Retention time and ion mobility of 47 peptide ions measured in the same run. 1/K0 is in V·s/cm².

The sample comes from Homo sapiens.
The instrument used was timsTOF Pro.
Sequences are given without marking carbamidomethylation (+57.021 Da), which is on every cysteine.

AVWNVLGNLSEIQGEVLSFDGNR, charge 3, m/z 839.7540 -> 1/K0 0.969, RT 106.9 min
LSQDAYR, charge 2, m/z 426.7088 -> 1/K0 0.774, RT 17.7 min
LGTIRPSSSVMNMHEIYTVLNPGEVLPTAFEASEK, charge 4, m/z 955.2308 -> 1/K0 1.178, RT 93.2 min
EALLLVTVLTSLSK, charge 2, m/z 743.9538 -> 1/K0 1.039, RT 108.0 min
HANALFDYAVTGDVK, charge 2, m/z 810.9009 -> 1/K0 1.087, RT 55.5 min
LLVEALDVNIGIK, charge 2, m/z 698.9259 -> 1/K0 1.047, RT 58.3 min
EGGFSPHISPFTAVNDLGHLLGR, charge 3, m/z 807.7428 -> 1/K0 1.062, RT 91.8 min
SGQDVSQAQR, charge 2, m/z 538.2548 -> 1/K0 0.822, RT 2.3 min
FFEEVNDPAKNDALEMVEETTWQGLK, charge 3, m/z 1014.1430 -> 1/K0 1.074, RT 91.5 min
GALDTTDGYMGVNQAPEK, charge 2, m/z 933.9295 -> 1/K0 1.124, RT 48.5 min
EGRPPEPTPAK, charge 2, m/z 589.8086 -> 1/K0 0.893, RT 16.1 min
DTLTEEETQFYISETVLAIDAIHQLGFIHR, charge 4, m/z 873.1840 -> 1/K0 1.063, RT 111.9 min
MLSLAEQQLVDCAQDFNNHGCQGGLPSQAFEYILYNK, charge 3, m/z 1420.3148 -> 1/K0 1.267, RT 98.7 min
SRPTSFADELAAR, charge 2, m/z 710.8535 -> 1/K0 0.997, RT 40.3 min
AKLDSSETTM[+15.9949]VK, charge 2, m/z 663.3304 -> 1/K0 0.962, RT 19.3 min
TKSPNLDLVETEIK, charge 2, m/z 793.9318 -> 1/K0 1.057, RT 52.1 min
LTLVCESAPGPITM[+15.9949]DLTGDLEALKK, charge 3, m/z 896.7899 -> 1/K0 1.023, RT 84.6 min
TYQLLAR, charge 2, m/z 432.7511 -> 1/K0 0.836, RT 52.4 min
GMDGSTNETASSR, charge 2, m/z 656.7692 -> 1/K0 0.925, RT 14.9 min
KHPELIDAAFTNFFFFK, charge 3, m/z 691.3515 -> 1/K0 0.892, RT 94.6 min
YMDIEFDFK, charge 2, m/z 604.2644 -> 1/K0 0.941, RT 73.4 min
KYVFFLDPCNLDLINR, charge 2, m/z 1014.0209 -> 1/K0 1.212, RT 89.7 min
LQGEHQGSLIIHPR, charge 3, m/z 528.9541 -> 1/K0 0.852, RT 28.7 min
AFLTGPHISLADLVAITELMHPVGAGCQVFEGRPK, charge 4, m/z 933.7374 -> 1/K0 1.127, RT 102.9 min
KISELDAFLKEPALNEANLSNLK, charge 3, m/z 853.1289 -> 1/K0 0.999, RT 77.2 min
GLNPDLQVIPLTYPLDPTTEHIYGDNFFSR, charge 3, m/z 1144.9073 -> 1/K0 1.122, RT 101.7 min
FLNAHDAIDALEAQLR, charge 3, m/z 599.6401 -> 1/K0 0.886, RT 86.0 min
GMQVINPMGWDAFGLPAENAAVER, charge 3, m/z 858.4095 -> 1/K0 0.985, RT 97.1 min
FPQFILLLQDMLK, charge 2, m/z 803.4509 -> 1/K0 1.104, RT 112.0 min
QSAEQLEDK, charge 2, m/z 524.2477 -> 1/K0 0.848, RT 16.2 min
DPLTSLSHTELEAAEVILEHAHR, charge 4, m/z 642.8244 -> 1/K0 0.879, RT 96.6 min
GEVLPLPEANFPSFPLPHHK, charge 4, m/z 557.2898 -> 1/K0 0.833, RT 79.6 min
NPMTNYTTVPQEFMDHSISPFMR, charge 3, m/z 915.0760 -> 1/K0 1.005, RT 87.1 min
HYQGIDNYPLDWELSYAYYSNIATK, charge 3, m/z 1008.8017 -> 1/K0 1.079, RT 91.0 min
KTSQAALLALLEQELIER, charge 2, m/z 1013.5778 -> 1/K0 1.232, RT 95.8 min
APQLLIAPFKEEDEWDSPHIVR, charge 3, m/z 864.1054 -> 1/K0 1.094, RT 75.1 min
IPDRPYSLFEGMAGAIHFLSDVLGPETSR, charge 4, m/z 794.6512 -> 1/K0 0.918, RT 109.5 min
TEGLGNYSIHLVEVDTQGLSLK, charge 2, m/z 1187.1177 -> 1/K0 1.316, RT 80.1 min
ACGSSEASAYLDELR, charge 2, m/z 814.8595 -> 1/K0 1.040, RT 56.5 min
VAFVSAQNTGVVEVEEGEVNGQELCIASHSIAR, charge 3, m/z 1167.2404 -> 1/K0 1.285, RT 76.3 min
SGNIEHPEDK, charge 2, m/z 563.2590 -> 1/K0 0.876, RT 4.4 min
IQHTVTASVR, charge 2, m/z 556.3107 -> 1/K0 0.915, RT 18.9 min
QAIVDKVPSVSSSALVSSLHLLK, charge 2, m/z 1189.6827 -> 1/K0 1.336, RT 77.7 min
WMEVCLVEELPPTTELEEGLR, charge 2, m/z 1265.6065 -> 1/K0 1.332, RT 99.7 min
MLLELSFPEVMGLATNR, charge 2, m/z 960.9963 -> 1/K0 1.177, RT 103.8 min
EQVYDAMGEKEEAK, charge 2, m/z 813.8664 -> 1/K0 1.086, RT 29.1 min
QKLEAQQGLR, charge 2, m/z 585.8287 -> 1/K0 0.913, RT 18.6 min